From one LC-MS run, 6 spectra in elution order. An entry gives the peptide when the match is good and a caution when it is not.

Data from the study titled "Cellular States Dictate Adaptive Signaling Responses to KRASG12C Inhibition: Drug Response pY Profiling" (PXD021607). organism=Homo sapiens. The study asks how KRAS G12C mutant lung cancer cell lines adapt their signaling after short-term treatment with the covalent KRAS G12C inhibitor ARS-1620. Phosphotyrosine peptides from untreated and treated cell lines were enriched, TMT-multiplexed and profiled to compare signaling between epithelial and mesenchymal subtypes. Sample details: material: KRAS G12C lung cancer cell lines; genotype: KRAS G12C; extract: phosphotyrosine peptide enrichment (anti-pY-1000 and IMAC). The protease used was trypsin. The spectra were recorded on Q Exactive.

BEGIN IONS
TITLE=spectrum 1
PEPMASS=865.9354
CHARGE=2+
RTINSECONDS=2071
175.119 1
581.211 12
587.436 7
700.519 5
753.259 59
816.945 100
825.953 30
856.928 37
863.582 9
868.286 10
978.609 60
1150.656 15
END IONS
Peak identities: {"y1": 175.12, "y3": 581.21, "b1": 587.44, "b2": 700.52, "y5": 753.26, "precursor-H3PO4(2+)": 816.95, "precursor-H2O(2+)": 856.93, "b3": 863.58, "y6": 868.29, "b4": 978.61, "b6": 1150.66}
Putative peptide: (+229.16)-K(+229.16)IYN(+0.98)GDY(+79.97)YR, 0.70

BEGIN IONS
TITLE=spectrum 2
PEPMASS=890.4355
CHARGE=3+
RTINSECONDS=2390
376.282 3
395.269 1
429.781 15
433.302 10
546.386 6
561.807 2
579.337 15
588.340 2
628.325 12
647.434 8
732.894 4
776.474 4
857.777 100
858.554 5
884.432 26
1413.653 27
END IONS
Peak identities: {"y1": 376.28, "b3(2+)": 395.27, "b4-H3PO4(2+)": 429.78, "y2": 433.30, "y3": 546.39, "b6-H2O(2+)": 561.81, "b7-H3PO4(2+)": 579.34, "b7(2+)": 628.33, "y4": 647.43, "b10-H3PO4(2+)": 732.89, "y5": 776.47, "b4-H3PO4": 858.55, "precursor-NH3(3+)": 884.43, "y10": 1413.65}
Putative peptide: (+229.16)-TTK(+229.16)S(+79.97)PSDSGYSY(+79.97)ETIGK(+229.16) picked at isotope +1, 0.45; (+229.16)-TTK(+229.16)S(+79.97)PSDSGY(+79.97)SYETIGK(+229.16) picked at isotope +1, 0.20; (+229.16)-T(+79.97)TK(+229.16)SPSDSGYSY(+79.97)ETIGK(+229.16) picked at isotope +1, 0.15; (+229.16)-TTK(+229.16)S(+79.97)PSDSGYS(+79.97)YETIGK(+229.16) picked at isotope +1, 0.05

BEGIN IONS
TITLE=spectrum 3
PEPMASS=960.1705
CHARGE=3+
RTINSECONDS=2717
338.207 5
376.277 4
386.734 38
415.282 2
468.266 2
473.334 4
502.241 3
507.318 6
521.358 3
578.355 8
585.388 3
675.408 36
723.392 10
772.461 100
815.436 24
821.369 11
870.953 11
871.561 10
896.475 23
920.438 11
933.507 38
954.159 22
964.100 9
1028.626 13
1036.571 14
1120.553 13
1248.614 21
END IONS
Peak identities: {"y1": 376.28, "y2": 473.33, "y9(2+)": 723.39, "y11(2+)": 815.44, "b5": 821.37, "y12-NH3(2+)": 870.95, "b6": 920.44, "precursor-NH3(3+)": 954.16, "b8": 1120.55, "b9": 1248.61}
Putative peptide: (+229.16)-C(+57.02)TNSEVTVQPSPYLSY(+79.97)RLPK(+229.16) picked at isotope +1, 0.45; (+229.16)-C(+57.02)TNSEVTVQPSPY(+79.97)LSYRLPK(+229.16) picked at isotope +1, 0.40

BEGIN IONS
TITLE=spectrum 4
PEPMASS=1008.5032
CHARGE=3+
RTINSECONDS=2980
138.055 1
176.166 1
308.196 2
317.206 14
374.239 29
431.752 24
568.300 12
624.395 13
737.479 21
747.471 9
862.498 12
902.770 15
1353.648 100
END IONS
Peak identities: {"PPL internal": 308.20, "b1": 317.21, "y5(2+)": 374.24, "y6(2+)": 431.75, "y9(2+)": 568.30, "b4": 624.40, "b5": 737.48, "y5": 747.47, "y6": 862.50, "y23(3+)": 902.77, "y23(2+)": 1353.65}
Putative peptide: (+229.16)-SPPLIGSESAY(+79.97)ESFLSADDK(+229.16)ASGR picked at isotope +1, 0.60; (+229.16)-SPPLIGS(+79.97)ESAYESFLSADDK(+229.16)ASGR picked at isotope +1, 0.10; (+229.16)-SPPLIGSES(+79.97)AYESFLSADDK(+229.16)ASGR picked at isotope +1, 0.05; (+229.16)-SPPLIGSESAYES(+79.97)FLSADDK(+229.16)ASGR picked at isotope +1, 0.05

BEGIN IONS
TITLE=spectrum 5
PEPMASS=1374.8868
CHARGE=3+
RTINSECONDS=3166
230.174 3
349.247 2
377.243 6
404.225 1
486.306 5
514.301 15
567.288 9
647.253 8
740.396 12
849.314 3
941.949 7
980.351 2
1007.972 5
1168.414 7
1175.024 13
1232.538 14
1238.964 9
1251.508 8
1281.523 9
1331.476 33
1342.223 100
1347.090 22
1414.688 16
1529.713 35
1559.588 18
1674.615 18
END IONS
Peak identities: {"a1": 349.25, "b1": 377.24, "y4": 404.23, "a2": 486.31, "b2": 514.30, "y5": 647.25, "b4": 740.40, "y7": 849.31, "b14-H3PO4(2+)": 941.95, "y8": 980.35, "y10": 1168.41, "b18-H3PO4(2+)": 1175.02, "b19-H3PO4(2+)": 1232.54, "b19(2+)": 1281.52, "y11": 1331.48, "b10": 1414.69, "b11": 1529.71, "y13": 1559.59, "y14": 1674.62}
Putative peptide: (+229.16)-FHPEPYGLEDDQRS(+79.97)MGYDDLDYGMMSDY(+79.97)GTAR picked at isotope +2, 0.90

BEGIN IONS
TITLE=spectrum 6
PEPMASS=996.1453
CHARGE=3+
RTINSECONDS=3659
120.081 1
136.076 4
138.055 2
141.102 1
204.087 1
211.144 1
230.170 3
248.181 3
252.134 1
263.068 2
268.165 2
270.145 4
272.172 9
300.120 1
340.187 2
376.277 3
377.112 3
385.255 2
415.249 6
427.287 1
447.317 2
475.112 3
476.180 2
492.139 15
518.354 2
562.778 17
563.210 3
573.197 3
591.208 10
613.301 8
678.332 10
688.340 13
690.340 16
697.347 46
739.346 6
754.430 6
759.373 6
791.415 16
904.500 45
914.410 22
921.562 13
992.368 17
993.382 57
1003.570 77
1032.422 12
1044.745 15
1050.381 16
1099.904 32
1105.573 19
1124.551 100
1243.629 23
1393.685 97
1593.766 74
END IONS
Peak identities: {"immonium F": 120.08, "immonium Y": 136.08, "PL internal": 211.14, "tag ion": 230.17, "PAT-H2O internal": 252.13, "M(+15.99)D internal": 263.07, "VPA internal": 268.17, "PAT internal": 270.15, "y2": 272.17, "DNM(+15.99) internal": 377.11, "y3": 385.26, "VDNM(+15.99) internal": 476.18, "DNM(+15.99)D internal": 492.14, "y9(2+)": 562.78, "y10(2+)": 613.30, "b4": 678.33, "y12-H2O(2+)": 688.34, "y12(2+)": 697.35, "b5": 791.42, "b6": 904.50, "y7": 914.41, "b7": 1003.57, "y9": 1124.55, "y12": 1393.69, "b12": 1593.77}
Putative peptide: (+229.16)-EFGDLLVDNM(+15.99)DVPATPLSAY(+79.97)QIPR, 0.90